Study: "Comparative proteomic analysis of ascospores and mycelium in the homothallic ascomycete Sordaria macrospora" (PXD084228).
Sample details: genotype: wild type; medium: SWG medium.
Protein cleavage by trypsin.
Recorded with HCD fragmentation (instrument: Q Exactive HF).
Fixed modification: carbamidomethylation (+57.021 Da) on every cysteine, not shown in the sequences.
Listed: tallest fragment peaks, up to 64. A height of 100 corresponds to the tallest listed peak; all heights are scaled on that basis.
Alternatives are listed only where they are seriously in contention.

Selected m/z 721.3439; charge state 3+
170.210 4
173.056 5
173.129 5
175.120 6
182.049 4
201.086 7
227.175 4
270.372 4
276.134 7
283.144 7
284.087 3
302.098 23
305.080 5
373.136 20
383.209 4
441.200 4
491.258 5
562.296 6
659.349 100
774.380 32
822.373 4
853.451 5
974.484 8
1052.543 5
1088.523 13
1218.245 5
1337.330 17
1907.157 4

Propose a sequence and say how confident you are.
DGEALGAFQNANSIDPATNTR
Confidence in the match: 99%

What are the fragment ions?
173.06 b2
175.12 y1
201.09 internal-EA
276.13 internal-FQ
284.09 b3-18
302.10 b3
373.14 b4
491.26 y4
562.30 y5
659.35 y6
774.38 y7
974.48 y9
1088.52 y10